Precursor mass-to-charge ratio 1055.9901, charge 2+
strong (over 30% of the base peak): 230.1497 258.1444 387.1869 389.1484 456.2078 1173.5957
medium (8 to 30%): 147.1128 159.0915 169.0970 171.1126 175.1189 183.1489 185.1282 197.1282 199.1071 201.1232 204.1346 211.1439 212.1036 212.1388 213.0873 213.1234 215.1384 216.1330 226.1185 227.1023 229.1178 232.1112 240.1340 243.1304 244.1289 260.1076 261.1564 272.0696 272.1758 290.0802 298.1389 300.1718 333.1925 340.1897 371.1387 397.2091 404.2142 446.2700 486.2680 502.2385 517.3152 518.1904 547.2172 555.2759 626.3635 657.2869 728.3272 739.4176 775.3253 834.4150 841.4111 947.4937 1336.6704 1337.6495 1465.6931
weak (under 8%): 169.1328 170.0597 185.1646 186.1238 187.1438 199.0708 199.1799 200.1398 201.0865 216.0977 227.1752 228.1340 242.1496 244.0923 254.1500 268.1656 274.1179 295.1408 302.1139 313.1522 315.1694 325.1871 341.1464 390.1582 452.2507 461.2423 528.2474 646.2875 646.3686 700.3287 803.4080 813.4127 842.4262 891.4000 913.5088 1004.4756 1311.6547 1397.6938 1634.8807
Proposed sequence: [Carbamidomethyl]-SLEC[Carbamidomethyl]VEYPELGMEAIWK [0.75]
Annotated peaks: 147.1128 y1, 159.0915 Imm-W, 230.1497 a2, 240.1340 b2-H2O, 258.1444 b2, 333.1925 y2, 371.1387 int(EC[Carbamidomethyl]V-H2O), 387.1869 b3, 389.1484 int(EC[Carbamidomethyl]V), 397.2091 int(PELG), 446.2700 y3, 517.3152 y4, 518.1904 int(EC[Carbamidomethyl]VE), 528.2474 int(PELGM), 547.2172 b4, 646.2875 b5, 657.2869 int(PELGME), 775.3253 b6, 834.4150 y7, 947.4937 y8, 1173.5957 y10, 1336.6704 y11, 1465.6931 y12

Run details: Taxonomy: Escherichia coli. The proteins were cleaved with trypsin. Setup: Q Exactive, HCD.